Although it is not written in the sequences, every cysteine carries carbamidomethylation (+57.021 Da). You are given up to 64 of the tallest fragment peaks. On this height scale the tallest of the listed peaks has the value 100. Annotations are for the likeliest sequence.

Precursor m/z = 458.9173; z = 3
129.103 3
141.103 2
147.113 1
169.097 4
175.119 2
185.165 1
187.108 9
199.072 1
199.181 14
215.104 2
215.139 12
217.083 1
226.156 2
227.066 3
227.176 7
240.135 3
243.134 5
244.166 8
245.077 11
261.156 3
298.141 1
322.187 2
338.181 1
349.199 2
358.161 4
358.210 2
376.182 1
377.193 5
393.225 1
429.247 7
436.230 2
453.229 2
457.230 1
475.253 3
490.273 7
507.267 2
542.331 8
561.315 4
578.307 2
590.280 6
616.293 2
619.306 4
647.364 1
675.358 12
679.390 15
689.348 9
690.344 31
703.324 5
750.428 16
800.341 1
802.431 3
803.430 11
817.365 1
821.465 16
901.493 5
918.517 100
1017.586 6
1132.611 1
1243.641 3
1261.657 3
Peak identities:
147.11: y(1)+
244.17: y(2)+
358.21: y(3)+
429.25: y(4)+
542.33: y(5)+
679.39: y(6)+
750.43: y(7)+
821.47: y(8)+
918.52: y(9)+
1017.59: y(10)+
1132.61: y(11)+
1261.66: y(12)+
243.13: b(2)+
358.16: b(3)+
457.23: b(4)+
129.10: y(1)-H2O+
226.16: y(2)-H2O+
901.49: y(9)-NH3+
1243.64: y(12)-H2O+
215.14: a(2)+
141.10: int PA-CO
169.10: int PA
187.11: int DV-CO
215.10: int DV
217.08: int ED-CO
227.07: int ED-H2O
240.14: int PAA
245.08: int ED
322.19: int AHI
377.19: int PAAH
393.23: int AAHI
436.23: int HIAN
561.32: int PAAHIA
Peptide matches:
1) IEDVPAAHIANPK, 99%
PTMs: none
Elemental formula: C61H99N17O19
Monoisotopic mass: 1373.7303 Da
Explained intensity: 66%
Backbone bonds with an ion: 12 of 12
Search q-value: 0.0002
Observed mass: 1373.730 Da

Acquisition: The study covers Spodoptera frugiperda and Trichoplusia ni. Experimental condition: strain: High Five; material: cells; extract: tryptic peptides, high pH reversed-phase prefractionated; method: MaxQuant Andromeda peak list, HCD FTMS. The protease used was trypsin. Peaks come from MaxQuant's processed lists, in which most multiply charged fragments are given as 1+.